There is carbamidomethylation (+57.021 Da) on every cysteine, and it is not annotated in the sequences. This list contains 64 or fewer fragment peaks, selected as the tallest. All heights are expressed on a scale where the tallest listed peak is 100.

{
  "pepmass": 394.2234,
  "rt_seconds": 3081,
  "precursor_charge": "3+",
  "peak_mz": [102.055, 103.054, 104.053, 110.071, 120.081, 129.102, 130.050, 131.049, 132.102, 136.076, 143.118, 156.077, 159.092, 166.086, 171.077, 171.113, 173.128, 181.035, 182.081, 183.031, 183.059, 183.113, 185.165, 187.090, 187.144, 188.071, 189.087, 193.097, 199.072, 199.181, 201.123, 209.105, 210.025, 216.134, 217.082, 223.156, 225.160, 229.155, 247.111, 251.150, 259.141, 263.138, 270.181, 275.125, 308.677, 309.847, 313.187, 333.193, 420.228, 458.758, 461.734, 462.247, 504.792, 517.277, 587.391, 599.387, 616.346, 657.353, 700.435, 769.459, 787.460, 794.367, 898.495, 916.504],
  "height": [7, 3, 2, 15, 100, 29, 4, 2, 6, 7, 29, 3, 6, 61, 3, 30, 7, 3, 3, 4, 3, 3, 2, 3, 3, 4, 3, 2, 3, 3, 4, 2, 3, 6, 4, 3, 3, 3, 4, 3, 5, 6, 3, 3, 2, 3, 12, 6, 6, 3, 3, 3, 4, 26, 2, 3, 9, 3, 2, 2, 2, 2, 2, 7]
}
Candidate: KKAASITSEVF - 0.99
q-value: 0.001; Taxon: Homo sapiens; Peptide ends: one end was not made by the enzyme
Annotated peaks:
ion	m/z
E immonium	102.06
F immonium	120.08
b2++	129.10
y1+	166.09
TS-H2O internal	171.08
SI-CO internal	173.13
SI-H2O internal	183.11
TS internal	189.09
SE-H2O internal	199.07
SI internal	201.12
SE internal	217.08
b9++	458.76
b6+	599.39
b7+	700.44
b8-H2O+	769.46
b8+	787.46
b9-H2O+	898.50
b9+	916.50

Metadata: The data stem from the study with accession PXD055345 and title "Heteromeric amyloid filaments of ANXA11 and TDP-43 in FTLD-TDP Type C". The sample was obtained from Homo sapiens. Sample conditions: material: prefrontal cortex, sarkosyl-insoluble filament extract; clinical group: FTLD-TDP type C; extract: sarkosyl-insoluble, chymotrypsin digest; fraction: 3. Peptides were generated by digestion with chymotrypsin. MS/MS on Q Exactive Plus, fragmentation by HCD.